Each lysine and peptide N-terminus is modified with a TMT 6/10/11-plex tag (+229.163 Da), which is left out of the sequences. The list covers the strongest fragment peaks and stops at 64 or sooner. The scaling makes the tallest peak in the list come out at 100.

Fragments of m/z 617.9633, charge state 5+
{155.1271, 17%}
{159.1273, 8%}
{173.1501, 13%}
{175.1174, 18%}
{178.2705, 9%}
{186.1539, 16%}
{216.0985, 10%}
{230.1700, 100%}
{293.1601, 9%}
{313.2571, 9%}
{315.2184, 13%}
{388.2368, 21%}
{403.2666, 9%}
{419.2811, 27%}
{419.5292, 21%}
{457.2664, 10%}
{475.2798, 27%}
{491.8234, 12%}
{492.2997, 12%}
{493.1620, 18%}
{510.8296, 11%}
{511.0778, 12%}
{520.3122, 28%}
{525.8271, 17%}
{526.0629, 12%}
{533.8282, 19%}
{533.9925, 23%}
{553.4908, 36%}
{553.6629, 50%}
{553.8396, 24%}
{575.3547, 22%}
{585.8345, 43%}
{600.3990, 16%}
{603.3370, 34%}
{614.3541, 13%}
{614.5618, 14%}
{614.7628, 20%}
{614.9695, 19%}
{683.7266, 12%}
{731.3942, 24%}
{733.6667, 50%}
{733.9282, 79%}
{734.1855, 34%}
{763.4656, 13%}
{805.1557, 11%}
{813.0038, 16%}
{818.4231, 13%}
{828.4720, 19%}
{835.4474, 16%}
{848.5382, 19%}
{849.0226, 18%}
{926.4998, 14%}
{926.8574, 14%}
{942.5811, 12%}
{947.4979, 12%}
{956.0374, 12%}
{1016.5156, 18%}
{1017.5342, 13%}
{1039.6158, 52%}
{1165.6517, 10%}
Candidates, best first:
- SASQAGSKSQAVEKPPSEKPR (99%)
Mods: only the fixed ones
Elemental formula: C122[13C]16H233N33[15N]4O41
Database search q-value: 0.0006
From protein: Centromere protein V (CENPV, Q7Z7K6)
Location: 45-65
Organism: Homo sapiens
Residues the ladder does not order: S1-A2, A5-G6, K8-A11, E13-K14, P16-E18, K19-P20
Peak assignments:
ion	m/z
y1+	175.1174
y3++	315.2184
y6+	942.5811
y7+	1039.6158
y7++	520.3122
y9++	763.4656
y10++	813.0038
b2+	388.2368
b3+	475.2798
b4+	603.3370
b6+	731.3942
b7+	818.4231
y5-NH3+	828.4720
b3-H2O+	457.2664
p-H2O^5	614.3541
p-NH3^5	614.5618
int AGS	216.0985
whole tag	230.1700
p-NH3^5 isotope	614.7628

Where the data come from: Organisms in this study: Homo sapiens and Rattus norvegicus. Protease used: Arg-C. Instrument = Orbitrap Fusion Lumos; fragmentation = HCD.